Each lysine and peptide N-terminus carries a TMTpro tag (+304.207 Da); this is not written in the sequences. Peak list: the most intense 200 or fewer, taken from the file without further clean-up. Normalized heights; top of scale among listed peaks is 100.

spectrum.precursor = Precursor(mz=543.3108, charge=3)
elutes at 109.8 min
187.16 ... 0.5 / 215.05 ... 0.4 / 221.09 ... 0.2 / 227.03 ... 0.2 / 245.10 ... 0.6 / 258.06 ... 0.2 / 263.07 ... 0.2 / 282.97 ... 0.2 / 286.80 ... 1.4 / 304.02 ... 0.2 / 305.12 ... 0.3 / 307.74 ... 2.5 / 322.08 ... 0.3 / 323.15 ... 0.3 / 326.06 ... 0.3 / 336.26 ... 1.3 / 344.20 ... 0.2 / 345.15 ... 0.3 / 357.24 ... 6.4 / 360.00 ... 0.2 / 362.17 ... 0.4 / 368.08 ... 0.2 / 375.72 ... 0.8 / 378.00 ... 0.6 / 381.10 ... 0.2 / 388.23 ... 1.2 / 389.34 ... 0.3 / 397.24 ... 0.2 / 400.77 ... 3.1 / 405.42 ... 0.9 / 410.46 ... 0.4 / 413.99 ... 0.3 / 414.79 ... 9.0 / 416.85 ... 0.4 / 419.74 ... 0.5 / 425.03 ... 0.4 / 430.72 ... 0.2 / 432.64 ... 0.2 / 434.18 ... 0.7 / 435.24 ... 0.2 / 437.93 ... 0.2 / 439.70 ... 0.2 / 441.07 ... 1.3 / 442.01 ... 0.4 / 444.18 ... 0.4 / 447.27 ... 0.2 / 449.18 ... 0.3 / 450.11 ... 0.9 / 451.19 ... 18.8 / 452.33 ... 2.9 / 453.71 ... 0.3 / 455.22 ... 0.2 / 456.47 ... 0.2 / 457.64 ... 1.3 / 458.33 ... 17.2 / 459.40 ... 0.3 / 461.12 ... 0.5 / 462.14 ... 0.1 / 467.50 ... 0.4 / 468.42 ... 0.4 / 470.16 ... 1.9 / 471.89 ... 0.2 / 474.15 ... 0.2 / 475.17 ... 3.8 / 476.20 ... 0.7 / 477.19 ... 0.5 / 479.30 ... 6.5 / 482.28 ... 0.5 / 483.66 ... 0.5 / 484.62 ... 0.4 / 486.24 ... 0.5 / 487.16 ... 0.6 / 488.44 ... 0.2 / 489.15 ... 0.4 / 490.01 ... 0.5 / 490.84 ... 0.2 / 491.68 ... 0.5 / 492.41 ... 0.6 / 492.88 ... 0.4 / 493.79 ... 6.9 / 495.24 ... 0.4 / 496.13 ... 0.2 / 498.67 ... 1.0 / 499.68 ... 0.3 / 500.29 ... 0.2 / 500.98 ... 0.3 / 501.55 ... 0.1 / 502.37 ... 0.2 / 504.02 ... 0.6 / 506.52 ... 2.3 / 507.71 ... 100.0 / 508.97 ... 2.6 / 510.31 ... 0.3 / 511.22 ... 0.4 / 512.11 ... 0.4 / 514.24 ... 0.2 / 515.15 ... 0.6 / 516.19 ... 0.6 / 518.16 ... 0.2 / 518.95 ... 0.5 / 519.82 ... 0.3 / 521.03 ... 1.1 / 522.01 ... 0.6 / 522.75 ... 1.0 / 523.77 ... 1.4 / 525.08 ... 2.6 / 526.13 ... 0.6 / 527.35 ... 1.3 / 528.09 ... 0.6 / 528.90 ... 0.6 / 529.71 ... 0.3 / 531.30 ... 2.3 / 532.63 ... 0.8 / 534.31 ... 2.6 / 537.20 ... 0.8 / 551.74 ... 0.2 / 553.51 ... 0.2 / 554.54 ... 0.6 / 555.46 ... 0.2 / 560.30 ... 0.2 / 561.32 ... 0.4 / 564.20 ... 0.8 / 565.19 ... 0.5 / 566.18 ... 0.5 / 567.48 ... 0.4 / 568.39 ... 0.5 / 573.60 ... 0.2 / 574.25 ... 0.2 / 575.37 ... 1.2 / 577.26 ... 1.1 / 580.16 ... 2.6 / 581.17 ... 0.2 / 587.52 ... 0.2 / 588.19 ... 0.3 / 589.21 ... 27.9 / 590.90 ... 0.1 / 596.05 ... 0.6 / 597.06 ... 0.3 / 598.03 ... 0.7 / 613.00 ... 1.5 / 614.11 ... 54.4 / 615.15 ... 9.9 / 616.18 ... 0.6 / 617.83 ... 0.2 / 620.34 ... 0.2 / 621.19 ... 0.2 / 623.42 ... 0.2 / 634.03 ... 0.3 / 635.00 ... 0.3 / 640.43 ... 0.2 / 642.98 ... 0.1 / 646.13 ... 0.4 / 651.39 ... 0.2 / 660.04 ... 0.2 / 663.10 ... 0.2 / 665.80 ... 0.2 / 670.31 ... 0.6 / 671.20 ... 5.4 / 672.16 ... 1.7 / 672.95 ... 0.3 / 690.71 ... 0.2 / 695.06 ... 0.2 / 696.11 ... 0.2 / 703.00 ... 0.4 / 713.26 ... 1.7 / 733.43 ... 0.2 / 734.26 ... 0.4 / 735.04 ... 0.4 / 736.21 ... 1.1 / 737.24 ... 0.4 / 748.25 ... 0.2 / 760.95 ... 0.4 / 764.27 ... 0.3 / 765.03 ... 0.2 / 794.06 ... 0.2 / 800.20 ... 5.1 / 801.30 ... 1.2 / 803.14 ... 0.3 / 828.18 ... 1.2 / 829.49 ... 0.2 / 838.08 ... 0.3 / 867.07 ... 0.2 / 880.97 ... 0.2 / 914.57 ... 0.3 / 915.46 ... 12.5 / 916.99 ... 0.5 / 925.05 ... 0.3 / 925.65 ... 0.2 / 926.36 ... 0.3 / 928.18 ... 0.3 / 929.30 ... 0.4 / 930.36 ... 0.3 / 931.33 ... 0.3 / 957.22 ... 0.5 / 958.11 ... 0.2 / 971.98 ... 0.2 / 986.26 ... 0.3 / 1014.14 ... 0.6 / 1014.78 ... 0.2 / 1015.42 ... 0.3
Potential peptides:
#1 GLPVEDVM[+31.9898]K (confidence 90%)
Precursor mass error: -2.6 ppm
Intensity explained: 75%
Bond coverage: 6 of 8
Observed mass: 1626.911 Da
Assignments: 307.74 (y_2(2+)) | 357.24 (y_3(2+)) | 400.77 (b_5(2+)) | 414.79 (y_4(2+)) | 451.19 (y_1) | 452.33 (y_1 13C) | 458.33 (b_6(2+)) | 475.17 (b_2) | 476.20 (b_2 13C) | 479.30 (y_5(2+)) | 507.71 (b_7(2+)) | 580.16 (b_8-H2O(2+)) | 589.21 (b_8(2+)) | 614.11 (y_2) | 615.15 (y_2 13C) | 671.20 (b_4) | 672.16 (b_4 13C) | 800.20 (b_5) | 801.30 (b_5 13C) | 915.46 (b_6)

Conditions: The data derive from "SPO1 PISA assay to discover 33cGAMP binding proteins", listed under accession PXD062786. The biological source of the sample is Bacillus phage SPO1. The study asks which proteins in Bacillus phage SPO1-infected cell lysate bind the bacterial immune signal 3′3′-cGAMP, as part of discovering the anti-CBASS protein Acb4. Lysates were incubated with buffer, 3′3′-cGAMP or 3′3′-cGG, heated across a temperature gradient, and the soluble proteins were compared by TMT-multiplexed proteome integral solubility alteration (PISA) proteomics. Sample conditions: material: phage-infected cell lysate; extract: soluble protein after heat treatment (PISA); multiplexed conditions: buffer control, 3′3′-cGAMP 200 µM, 3′3′-cGG 200 µM; heat gradient 48–58 °C. Cleavage enzyme: trypsin. Note that the data were acquired on Orbitrap Eclipse with CID fragmentation. Expect fragment mass errors of up to 0.5 m/z.